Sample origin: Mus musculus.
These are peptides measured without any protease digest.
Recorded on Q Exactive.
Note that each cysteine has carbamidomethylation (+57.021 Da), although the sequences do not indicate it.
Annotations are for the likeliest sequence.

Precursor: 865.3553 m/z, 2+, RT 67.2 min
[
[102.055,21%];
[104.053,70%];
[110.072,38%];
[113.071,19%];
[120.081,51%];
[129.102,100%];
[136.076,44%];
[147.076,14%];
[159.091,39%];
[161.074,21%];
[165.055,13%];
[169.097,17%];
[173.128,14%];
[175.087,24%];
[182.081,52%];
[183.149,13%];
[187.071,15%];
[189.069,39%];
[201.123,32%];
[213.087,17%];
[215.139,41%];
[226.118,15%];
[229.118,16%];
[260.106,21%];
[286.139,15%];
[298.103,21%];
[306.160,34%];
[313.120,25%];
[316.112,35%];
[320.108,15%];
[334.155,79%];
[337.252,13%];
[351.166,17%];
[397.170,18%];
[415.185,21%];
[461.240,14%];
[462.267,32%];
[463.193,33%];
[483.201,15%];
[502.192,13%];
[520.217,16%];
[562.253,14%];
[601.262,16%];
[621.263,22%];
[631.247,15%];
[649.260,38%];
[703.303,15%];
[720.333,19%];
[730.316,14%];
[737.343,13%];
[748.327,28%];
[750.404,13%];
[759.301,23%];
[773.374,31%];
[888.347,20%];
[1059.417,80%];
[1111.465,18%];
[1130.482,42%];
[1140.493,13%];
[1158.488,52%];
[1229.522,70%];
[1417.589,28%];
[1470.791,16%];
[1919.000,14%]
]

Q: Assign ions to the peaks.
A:
y(1) +Y 182.081
y(2) +M 313.120
b(4) 483.201
b(6) +FE 759.301
b(7) +E 888.347
b(10) +GGG 1059.417
b(11) +V 1158.488
b(12) +A 1229.522
b(14) +MG 1417.589
b(11)-H2O 1140.493
int(AMG) 260.106
int(EEG-H2O) 298.103
int(EEG) 316.112
int(MGM) 320.108
imm(E) 102.055
imm(M) 104.053
imm(H) 110.072
imm(F) 120.081
imm(Y) 136.076

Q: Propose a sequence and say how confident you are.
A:
  MVHDFEEGGGVAMGMY (confidence 0.99)

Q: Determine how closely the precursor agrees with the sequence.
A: We calculate m/z 865.3546, so the error is +0.8 ppm.